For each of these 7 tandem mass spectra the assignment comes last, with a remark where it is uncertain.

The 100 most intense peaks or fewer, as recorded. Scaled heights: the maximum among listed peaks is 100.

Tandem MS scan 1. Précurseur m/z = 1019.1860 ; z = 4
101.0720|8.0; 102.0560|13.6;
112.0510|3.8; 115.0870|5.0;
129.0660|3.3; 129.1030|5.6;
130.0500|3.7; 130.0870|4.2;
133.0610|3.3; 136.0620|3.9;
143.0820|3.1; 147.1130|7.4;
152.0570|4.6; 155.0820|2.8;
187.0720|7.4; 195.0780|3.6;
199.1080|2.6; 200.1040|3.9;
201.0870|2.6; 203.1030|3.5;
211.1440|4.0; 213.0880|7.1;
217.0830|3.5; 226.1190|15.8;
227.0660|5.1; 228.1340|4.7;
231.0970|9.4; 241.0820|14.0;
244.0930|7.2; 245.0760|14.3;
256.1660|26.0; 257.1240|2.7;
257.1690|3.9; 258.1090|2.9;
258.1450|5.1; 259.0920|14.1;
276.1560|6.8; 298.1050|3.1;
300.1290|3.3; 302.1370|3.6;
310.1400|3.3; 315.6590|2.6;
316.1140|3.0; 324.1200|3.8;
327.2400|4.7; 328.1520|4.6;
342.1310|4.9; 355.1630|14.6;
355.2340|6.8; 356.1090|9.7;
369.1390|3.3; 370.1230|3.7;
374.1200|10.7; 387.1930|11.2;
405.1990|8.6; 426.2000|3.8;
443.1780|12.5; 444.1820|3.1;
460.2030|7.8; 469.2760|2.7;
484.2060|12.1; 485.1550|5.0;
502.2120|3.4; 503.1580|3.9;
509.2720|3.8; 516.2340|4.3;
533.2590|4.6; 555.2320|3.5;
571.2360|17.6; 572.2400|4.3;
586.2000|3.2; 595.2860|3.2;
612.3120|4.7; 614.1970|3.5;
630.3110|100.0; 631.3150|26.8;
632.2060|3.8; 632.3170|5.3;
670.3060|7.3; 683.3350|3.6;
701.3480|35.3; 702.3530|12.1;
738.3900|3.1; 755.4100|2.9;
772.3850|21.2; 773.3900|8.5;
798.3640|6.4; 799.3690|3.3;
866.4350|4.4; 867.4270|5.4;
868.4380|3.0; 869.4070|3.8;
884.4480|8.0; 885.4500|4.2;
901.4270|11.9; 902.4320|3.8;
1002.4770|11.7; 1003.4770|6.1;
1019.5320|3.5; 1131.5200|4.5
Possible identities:
  AAIVNGQTEPTEDQVQAGEEDEEEEDEETEAAPQEEK | high
Mods: none
Annotated peaks:
- y5, 630.31
- y6, 701.35
- y5 isotope, 631.32
- b3, 256.17
- y7, 772.39
- int. PTEDQ, 571.24
- int. PQ, 226.12
- int. PQE, 355.16
- int. ED, 245.08
- int. EE, 259.09
- int. EE-18, 241.08
- E immonium, 102.06
- int. PTED, 443.18
- int. PQEE, 484.21
- y6 isotope, 702.35
- y8, 901.43
- y9, 1002.48
- int. EED, 374.12
- int. EED-18, 356.11
- int. TE, 231.10
- y3, 405.20
- y7 isotope, 773.39
- b9, 884.45
- Q immonium, 101.07
- y1, 147.11
- int. GE, 187.07
- int. PTEDQV, 670.31
- int. DQ, 244.09
- int. TE-18, 213.09
- b4, 355.23
- y2, 276.16
- y9 isotope, 1003.48
- y1-18, 129.10
- b9-17, 867.43
- y5 2nd isotope, 632.32
- y2-18, 258.15
- int. ED-18, 227.07
- a2, 115.09
- a4, 327.24
- int. QV, 228.13
- y4, 533.26
- int. TEP, 328.15
- y10, 1131.52
- b9-18, 866.44
- int. PTEDQ isotope, 572.24
- y4-17, 516.23
- y1-17, 130.09
- b9 isotope, 885.45
- int. QA, 200.10
- b3 isotope, 257.17
- int. APQE, 426.20
- b6-17, 509.27
- y8 isotope, 902.43
- int. TEA, 302.14
- y6-18, 683.34
- int. ED-28, 217.08
- y3^2, 203.10
- int. TEP-18, 310.14
- int. NGQ, 300.13
- int. AG, 129.07
- int. PTED isotope, 444.18
- b2, 143.08
- int. GEE-18, 298.11
- b9-17 isotope, 868.44
- int. GEE, 316.11
- int. QE, 258.11
- b8, 755.41
- b5, 469.28
- int. QAG, 257.12
- int. EA, 201.09
- int. PT, 199.11
- y5^2, 315.66

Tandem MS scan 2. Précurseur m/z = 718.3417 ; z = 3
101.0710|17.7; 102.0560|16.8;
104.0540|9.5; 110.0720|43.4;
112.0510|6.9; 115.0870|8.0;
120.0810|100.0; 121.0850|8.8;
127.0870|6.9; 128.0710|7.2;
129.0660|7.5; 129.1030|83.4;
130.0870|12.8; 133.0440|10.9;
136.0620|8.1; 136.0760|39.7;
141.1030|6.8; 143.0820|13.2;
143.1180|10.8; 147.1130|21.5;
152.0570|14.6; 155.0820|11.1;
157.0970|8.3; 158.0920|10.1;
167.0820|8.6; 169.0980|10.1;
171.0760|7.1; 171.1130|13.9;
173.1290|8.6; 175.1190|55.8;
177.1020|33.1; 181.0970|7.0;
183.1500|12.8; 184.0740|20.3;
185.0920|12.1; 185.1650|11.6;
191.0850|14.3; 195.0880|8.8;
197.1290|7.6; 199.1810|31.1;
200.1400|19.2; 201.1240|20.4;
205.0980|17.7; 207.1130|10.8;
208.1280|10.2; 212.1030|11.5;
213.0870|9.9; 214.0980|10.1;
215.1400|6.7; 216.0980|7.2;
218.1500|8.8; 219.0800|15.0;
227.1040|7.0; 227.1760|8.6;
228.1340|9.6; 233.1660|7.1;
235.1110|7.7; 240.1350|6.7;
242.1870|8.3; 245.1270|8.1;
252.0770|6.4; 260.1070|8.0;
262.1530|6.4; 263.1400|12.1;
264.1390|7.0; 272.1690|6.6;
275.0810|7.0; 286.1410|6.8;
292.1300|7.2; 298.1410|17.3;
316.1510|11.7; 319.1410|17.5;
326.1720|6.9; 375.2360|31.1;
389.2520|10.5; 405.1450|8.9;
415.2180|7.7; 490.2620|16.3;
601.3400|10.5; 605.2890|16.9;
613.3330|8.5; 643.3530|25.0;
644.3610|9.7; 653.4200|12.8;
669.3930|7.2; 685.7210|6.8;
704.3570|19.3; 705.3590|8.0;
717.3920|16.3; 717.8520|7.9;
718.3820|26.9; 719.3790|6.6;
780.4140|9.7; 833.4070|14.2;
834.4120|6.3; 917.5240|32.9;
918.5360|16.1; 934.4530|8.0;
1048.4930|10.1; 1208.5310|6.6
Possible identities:
  GFNIDSLVVC[+57.0215]NTEVDDLSR | very high
Mods: carbamidomethylation on C10
Annotated peaks:
- F immonium, 120.08
- y1, 175.12
- a2, 177.10
- y3, 375.24
- y6, 704.36
- b2, 205.10
- b3, 319.14
- int. IDS-18, 298.14
- y5, 605.29
- E immonium, 102.06
- y4, 490.26
- y7, 833.41
- int. IDS, 316.15
- C(cam) immonium, 133.04
- y1-17, 158.09
- y9, 1048.49
- F immonium isotope, 121.09
- y2-17, 245.13
- y8, 934.45
- y6 isotope, 705.36
- int. DSLV, 415.22
- y10, 1208.53
- y2, 262.15
- y7 isotope, 834.41

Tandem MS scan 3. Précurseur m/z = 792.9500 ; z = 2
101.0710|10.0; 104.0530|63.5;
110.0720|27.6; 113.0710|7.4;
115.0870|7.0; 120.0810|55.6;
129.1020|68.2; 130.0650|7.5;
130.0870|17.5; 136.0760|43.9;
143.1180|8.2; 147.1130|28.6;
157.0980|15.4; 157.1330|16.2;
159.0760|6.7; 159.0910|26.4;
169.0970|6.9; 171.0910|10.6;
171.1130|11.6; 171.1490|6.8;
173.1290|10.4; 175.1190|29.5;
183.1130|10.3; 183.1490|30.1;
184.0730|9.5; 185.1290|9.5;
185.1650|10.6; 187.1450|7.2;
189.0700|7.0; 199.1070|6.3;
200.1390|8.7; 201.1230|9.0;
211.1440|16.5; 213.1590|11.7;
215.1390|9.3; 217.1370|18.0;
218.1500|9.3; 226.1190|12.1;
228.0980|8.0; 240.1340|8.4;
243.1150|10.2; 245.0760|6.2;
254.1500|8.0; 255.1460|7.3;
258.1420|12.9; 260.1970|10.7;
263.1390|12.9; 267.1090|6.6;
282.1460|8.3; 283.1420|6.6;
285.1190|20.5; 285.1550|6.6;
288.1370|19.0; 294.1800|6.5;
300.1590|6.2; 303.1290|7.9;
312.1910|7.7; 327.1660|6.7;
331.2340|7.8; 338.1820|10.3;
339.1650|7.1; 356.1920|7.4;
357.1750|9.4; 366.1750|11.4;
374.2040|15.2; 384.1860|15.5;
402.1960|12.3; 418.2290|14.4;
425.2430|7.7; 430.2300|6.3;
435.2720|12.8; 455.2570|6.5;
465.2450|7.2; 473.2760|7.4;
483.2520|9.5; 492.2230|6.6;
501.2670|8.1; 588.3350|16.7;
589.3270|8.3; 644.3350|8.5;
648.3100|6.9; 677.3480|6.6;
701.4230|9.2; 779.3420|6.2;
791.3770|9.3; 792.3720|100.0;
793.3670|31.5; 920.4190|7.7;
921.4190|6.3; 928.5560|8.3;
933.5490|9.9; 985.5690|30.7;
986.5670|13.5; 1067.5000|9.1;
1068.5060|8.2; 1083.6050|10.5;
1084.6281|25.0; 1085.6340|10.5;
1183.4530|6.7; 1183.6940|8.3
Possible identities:
  GSTGVVVGGGLLGLEAAK | very high
Mods: none
Annotated peaks:
- y1-18, 129.10
- y11, 985.57
- y1, 147.11
- y12, 1084.63
- b4-18, 285.12
- y1-17, 130.09
- y6, 588.34
- b5-18, 384.19
- a5, 374.20
- y4, 418.23
- y11 isotope, 986.57
- b5, 402.20
- y12 isotope, 1085.63
- b6-18, 483.25
- y2, 218.15
- y7, 701.42
- y2-17, 201.12
- y2-18, 200.14
- y13, 1183.69
- y10, 928.56
- b6, 501.27
- b3-18, 228.10
- b4, 303.13
- int. GGGL, 285.16

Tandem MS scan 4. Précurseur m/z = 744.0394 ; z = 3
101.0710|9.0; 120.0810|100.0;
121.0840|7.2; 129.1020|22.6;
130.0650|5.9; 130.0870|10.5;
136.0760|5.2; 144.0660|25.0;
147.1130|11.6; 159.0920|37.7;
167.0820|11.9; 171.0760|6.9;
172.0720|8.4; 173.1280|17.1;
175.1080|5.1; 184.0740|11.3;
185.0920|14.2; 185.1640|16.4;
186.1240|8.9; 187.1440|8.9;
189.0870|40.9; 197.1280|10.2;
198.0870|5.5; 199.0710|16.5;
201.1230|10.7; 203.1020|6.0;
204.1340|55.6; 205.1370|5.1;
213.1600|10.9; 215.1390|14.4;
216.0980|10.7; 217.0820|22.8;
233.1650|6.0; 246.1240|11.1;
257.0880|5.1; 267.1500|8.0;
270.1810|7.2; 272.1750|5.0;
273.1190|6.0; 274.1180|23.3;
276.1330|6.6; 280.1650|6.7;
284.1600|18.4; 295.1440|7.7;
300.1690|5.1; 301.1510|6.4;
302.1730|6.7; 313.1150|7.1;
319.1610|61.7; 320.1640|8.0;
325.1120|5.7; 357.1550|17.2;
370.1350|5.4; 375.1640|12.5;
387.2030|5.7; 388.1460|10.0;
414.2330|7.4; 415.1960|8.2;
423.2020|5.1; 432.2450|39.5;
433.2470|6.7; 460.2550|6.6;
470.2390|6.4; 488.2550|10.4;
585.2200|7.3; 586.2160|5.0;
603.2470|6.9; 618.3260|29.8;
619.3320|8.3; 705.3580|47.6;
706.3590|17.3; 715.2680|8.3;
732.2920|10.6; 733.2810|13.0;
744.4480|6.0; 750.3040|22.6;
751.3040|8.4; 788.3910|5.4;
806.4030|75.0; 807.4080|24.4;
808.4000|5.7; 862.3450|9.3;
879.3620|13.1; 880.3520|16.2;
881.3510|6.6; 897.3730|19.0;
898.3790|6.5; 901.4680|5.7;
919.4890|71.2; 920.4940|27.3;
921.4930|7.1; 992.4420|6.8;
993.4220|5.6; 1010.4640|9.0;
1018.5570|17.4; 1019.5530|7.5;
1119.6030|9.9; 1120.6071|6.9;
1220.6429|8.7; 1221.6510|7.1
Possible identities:
  DTNGSQFFITTVITSWLDGK | very high
Mods: none
Annotated peaks:
- F immonium, 120.08
- y7, 806.40
- y8, 919.49
- y3, 319.16
- y2, 204.13
- y6, 705.36
- a2, 189.09
- y4, 432.25
- W immonium, 159.09
- y5, 618.33
- y8 isotope, 920.49
- y7 isotope, 807.41
- int. SW, 274.12
- b2, 217.08
- b7, 750.30
- y1-18, 129.10
- b8, 897.37
- int. TTV-18, 284.16
- y9, 1018.56
- y6 isotope, 706.36
- int. TSW-18, 357.16
- int. TV-28, 173.13
- b2-18, 199.07
- int. VI-28, 185.16
- b8-17, 880.35
- int. IT, 215.14
- int. TT-18, 185.09
- b8-18, 879.36
- b7-17, 733.28
- int. TSW, 375.16
- y1, 147.11
- int. SW-28, 246.12
- int. VI, 213.16
- int. TN, 216.10
- int. TV, 201.12
- b7-18, 732.29
- y1-17, 130.09
- int. IT-18, 197.13
- b4, 388.15
- y10, 1119.60
- b9, 1010.46
- Q immonium, 101.07
- int. IT-28, 187.14
- y2-18, 186.12
- y11, 1220.64
- int. NG, 172.07
- b7 isotope, 751.30
- y5 isotope, 619.33
- int. WLD, 415.20
- int. FF-28, 267.15
- y3 isotope, 320.16
- int. FF, 295.14
- y9 isotope, 1019.55
- y4-18, 414.23
- F immonium isotope, 121.08
- b3-18, 313.12
- y8 2nd isotope, 921.49
- y11 isotope, 1221.65
- y10 isotope, 1120.61
- b9-18, 992.44
- int. TTV, 302.17
- y4 isotope, 433.25
- int. QF, 276.13
- b8-17 isotope, 881.35
- b8 isotope, 898.38
- y3-18, 301.15
- int. TT, 203.10
- int. TNG, 273.12
- int. SWL, 387.20
- b9-17, 993.42
- int. TN-18, 198.09
- b4-18, 370.14
- y7-18, 788.39
- y2 isotope, 205.14
- int. QFF, 423.20
- int. TT-28, 175.11
- int. WL, 300.17
- b6-17, 586.22
- int. WL-28, 272.18

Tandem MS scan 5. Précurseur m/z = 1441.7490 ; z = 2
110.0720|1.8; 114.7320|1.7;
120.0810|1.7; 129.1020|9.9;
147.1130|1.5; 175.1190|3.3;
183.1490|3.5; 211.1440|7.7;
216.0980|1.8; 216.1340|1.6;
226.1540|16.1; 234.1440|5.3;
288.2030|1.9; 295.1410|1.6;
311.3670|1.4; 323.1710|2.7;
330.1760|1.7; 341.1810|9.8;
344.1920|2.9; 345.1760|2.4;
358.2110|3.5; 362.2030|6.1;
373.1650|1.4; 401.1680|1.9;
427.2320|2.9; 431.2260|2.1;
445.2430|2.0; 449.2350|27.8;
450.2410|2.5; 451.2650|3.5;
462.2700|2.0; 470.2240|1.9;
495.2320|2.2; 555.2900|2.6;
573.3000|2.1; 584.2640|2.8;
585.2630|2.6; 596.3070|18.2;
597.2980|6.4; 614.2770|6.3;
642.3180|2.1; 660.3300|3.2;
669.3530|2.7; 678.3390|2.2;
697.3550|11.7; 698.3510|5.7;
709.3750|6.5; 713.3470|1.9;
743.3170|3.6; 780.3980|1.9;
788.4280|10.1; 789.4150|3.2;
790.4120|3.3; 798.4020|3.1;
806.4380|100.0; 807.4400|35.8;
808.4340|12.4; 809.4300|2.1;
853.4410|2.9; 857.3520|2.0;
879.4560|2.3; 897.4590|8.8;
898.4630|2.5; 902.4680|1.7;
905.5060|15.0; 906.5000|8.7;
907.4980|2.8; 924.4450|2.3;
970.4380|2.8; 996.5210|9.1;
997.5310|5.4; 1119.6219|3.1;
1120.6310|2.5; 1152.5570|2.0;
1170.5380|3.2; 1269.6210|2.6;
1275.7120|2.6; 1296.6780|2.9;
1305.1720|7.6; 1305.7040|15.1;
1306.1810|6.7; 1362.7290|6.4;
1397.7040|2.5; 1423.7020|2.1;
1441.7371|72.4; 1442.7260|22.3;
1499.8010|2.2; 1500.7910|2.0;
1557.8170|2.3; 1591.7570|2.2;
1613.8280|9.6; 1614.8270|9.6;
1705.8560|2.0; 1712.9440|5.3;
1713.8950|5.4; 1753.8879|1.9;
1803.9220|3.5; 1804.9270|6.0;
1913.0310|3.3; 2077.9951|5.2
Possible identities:
  GTDPKDENITVVGGHSGVTIVPLFSQSK | very high
Mods: none
Annotated peaks:
- y7, 806.44
- parent^2, 1441.74
- y7 isotope, 807.44
- y4, 449.24
- y5, 596.31
- int. PK, 226.15
- y8, 905.51
- y7-18, 788.43
- y1-18, 129.10
- int. DPK, 341.18
- y16 isotope, 1614.83
- y16, 1613.83
- int. PL, 211.14
- y25^2, 1305.17
- y6, 709.38
- y26^2, 1362.73
- b6, 614.28
- y3, 362.20
- y2, 234.14
- y17, 1712.94
- b7, 743.32
- int. PL-28, 183.15
- int. PLF, 358.21
- y19, 1913.03
- y7-17, 789.42
- int. PLFSQS, 660.33
- b11, 1170.54
- y10, 1119.62
- y25-17^2, 1296.68
- y3-18, 344.19
- int. PKDEN, 584.26
- b9, 970.44
- b12, 1269.62
- y12, 1275.71
- y4 isotope, 450.24
- y10 isotope, 1120.63
- y3-17, 345.18
- b19-17^2, 924.45
- y14, 1499.80
- y4-18, 431.23
- int. PLFSQ, 573.30
- int. PLFS, 445.24
- b11-18, 1152.56
- b8, 857.35
- int. PKDE, 470.22
- H immonium, 110.07
- int. SQ, 216.10
- F immonium, 120.08
- y2-18, 216.13
- y1, 147.11

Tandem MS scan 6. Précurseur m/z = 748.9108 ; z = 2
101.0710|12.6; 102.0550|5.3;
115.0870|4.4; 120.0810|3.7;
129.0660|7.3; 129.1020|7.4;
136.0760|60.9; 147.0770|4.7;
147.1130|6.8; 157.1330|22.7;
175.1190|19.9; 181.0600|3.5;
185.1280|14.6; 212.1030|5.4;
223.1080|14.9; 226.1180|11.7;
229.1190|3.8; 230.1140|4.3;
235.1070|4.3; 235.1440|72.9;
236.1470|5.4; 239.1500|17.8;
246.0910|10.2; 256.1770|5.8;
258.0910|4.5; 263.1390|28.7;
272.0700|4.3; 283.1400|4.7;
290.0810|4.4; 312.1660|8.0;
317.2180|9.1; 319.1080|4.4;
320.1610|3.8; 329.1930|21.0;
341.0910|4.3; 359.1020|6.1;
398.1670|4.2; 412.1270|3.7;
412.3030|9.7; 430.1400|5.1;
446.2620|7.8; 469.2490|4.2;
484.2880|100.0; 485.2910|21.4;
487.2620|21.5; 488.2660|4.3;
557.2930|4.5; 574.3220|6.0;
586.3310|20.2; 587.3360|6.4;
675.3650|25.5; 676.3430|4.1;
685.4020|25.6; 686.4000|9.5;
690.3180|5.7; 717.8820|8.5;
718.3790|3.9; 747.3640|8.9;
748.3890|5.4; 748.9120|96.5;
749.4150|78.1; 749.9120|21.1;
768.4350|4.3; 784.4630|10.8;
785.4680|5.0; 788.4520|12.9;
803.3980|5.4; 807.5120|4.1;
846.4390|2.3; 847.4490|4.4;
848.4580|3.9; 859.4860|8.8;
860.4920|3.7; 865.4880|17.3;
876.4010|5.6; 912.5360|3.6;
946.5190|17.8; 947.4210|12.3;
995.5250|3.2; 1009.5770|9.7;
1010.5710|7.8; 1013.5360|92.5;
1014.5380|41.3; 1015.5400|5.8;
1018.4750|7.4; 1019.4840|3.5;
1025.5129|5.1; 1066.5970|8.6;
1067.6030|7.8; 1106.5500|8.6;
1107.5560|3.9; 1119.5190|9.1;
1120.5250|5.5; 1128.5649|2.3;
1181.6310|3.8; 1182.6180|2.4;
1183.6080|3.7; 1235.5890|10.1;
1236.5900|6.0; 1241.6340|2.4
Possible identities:
  VRLDPIISGGGQER | high
Mods: none
Annotated peaks:
- b4, 484.29
- parent^2, 748.91
- y10, 1013.54
- parent^2 isotope, 749.42
- y10 isotope, 1014.54
- b4 isotope, 485.29
- parent^2 2nd isotope, 749.91
- y1, 175.12
- b2-17, 239.15
- Q immonium, 101.07
- b2, 256.18
- y10 2nd isotope, 1015.54
- y7, 690.32
- y8, 803.40
- E immonium, 102.06
- b7, 807.51
- y10-18, 995.53
- y11, 1128.56

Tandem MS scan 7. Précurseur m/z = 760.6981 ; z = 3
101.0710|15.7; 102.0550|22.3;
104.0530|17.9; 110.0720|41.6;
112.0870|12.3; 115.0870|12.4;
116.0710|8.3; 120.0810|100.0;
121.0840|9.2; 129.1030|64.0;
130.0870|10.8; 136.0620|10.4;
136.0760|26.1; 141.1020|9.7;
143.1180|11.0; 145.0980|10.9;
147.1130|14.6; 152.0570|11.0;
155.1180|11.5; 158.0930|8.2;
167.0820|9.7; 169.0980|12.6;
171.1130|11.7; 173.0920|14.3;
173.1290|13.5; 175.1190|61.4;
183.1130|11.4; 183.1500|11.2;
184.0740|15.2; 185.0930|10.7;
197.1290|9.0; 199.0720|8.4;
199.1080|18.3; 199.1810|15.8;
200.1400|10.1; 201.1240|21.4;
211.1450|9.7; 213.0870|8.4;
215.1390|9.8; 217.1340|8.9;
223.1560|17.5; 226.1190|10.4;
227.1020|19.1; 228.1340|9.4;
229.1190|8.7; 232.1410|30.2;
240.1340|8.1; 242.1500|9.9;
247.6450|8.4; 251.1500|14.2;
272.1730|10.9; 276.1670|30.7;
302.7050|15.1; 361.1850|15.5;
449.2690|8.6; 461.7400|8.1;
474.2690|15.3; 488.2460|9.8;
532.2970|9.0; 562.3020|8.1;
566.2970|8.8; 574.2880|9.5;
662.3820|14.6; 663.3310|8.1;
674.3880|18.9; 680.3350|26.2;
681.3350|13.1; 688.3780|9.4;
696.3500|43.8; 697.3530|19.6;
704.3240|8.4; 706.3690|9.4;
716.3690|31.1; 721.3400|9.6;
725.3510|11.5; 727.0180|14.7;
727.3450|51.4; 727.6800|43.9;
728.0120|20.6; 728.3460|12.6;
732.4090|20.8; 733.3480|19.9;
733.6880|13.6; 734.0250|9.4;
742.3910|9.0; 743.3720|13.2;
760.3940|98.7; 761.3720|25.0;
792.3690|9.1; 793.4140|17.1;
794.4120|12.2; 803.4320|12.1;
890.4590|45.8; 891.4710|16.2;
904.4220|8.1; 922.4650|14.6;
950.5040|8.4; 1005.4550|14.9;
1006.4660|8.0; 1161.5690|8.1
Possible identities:
  HISLDNLETS[+79.9663]SISESILEGR | low
  HISLDNLET[+79.9663]SSISESILEGR | very low
  HISLDNLETSS[+79.9663]ISESILEGR | very low
The peaks do not settle the modification site.
Annotated peaks for the leading candidate:
- y1, 175.12
- y8, 890.46
- H immonium, 110.07
- y2, 232.14
- b6, 680.34
- E immonium, 102.06
- y6, 674.39
- a2, 223.16
- b7, 793.41
- y3, 361.19
- y4, 474.27
- b8, 922.47
- b2, 251.15
- b6 isotope, 681.34
- R-17 immonium, 112.09
- b7 isotope, 794.41
- y7, 803.43
- y14-17^2, 792.37
- b4-18^2, 217.13
- b5, 566.30
- y1-17, 158.09
- b8^2, 461.74

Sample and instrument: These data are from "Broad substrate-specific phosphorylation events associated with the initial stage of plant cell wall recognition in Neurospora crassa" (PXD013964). This one is from Neurospora crassa. Cleaved with trypsin. Run on Q Exactive.